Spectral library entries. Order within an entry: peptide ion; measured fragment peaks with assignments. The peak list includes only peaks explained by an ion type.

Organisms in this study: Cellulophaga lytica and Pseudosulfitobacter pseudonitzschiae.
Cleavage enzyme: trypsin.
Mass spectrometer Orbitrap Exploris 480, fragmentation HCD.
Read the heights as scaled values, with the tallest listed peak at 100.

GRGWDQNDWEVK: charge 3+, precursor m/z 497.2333
101.071 16 immonium Q
102.055 8 immonium E
129.102 42 y1-H2O
130.086 28 y1-NH3
147.113 55 y1
159.092 28 immonium W
214.130 9 b2
229.119 8 b4++
246.182 49 y2
286.632 17 b5++
288.135 10 int(WE-CO)
302.114 9 int(WD)
316.127 11 int(WE)
357.214 29 y3-H2O
375.224 20 y3
416.154 8 int(NDW)
429.237 21 a4
431.157 15 int(DWE)
457.231 47 b4
545.200 8 int(NDWE)
554.245 14 b5-H2O
561.304 50 y4
572.257 100 b5
676.333 52 y5
700.314 30 b6
773.347 14 y6-NH3
790.374 44 y6
901.402 13 y7-NH3
929.392 11 b8
ID confidence: 99%

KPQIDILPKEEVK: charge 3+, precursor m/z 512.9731
102.055 7 immonium E
129.102 54 y1-H2O
130.087 13 y1-NH3
147.113 26 y1
199.181 33 int(IL-CO)
226.119 16 int(PQ)
226.155 18 b2
227.176 13 int(IL)
246.182 18 y2
339.202 6 b6-H2O++
365.211 40 y6++
375.226 5 y3
454.227 15 int(PQID)
470.276 12 y12+++
484.238 14 int(PKEE)
486.253 7 y4-H2O
504.265 20 y4
507.295 11 prec-NH3+++
565.301 8 b5-NH3
567.314 11 int(PQIDI)
582.329 41 b5
632.362 14 y5
646.362 11 b11++
667.414 5 a6
677.395 6 b6-H2O
678.384 10 b6-NH3
680.398 6 int(PQIDIL)
695.410 72 b6
704.906 26 y12++
711.411 8 y6-H2O
729.415 100 y6
808.493 26 b7
842.507 7 y7
1070.616 8 y9
1183.702 7 y10
ID confidence: 99%

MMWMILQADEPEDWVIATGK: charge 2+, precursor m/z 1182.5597
129.102 10 y1-H2O
159.092 29 immonium W
204.135 9 y2
263.089 9 b2
290.132 5 int(MW-CO)
305.182 17 y3
318.128 19 int(MW)
358.214 5 y4-H2O
376.222 30 y4
431.212 13 int(WMI)
449.167 100 b3
489.306 31 y5
544.299 7 int(WMIL)
552.212 13 a4
562.252 24 int(MWMI)
580.209 44 b4
588.373 14 y6
627.278 10 int(PEDWV)
665.299 15 a5
693.291 36 b5
740.363 6 int(PEDWVI)
774.449 14 y7
806.373 13 b6
889.475 6 y8
934.434 5 b7
1115.572 48 y10
1226.601 6 y11-H2O
1359.662 29 y12
1430.690 37 y13
1541.731 19 y14-NH3
1558.739 21 y14
1671.844 27 y15
1784.928 8 y16
ID confidence: 99%

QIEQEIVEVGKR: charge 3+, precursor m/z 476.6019
101.071 9 a1
102.055 29 immonium E
175.119 23 y1
214.155 22 a2
215.139 7 int(IE-CO)
225.123 9 b2-NH3
229.119 7 int(VE)
230.156 8 y4++
240.098 17 int(EQ-H2O)
242.150 6 b2
243.134 4 int(IE)
258.108 13 int(EQ)
285.672 15 y5-H2O++
294.676 8 y5++
344.211 28 y6++
353.184 4 b3-H2O
354.166 8 b3-NH3
360.235 39 y3
369.140 17 int(EQE-H2O)
371.193 7 b3
387.151 5 int(EQE)
400.754 12 y7++
456.269 17 y8-H2O++
459.304 50 y4
465.274 14 y8++
470.596 33 prec-H2O+++
471.258 5 a4
481.240 11 b4-H2O
482.225 11 b4-NH3
499.248 4 b4
520.299 23 y9-H2O++
520.793 33 y9-NH3++
529.304 8 y9++
570.334 7 y5-H2O
584.820 25 y10-H2O++
588.347 100 y5
593.825 20 y10++
610.283 51 b5-H2O
628.292 16 b5
687.416 92 y6
723.366 26 b6-H2O
800.499 19 y7
822.437 7 b7-H2O
929.539 16 y8
951.480 6 b8-H2O
ID confidence: 99%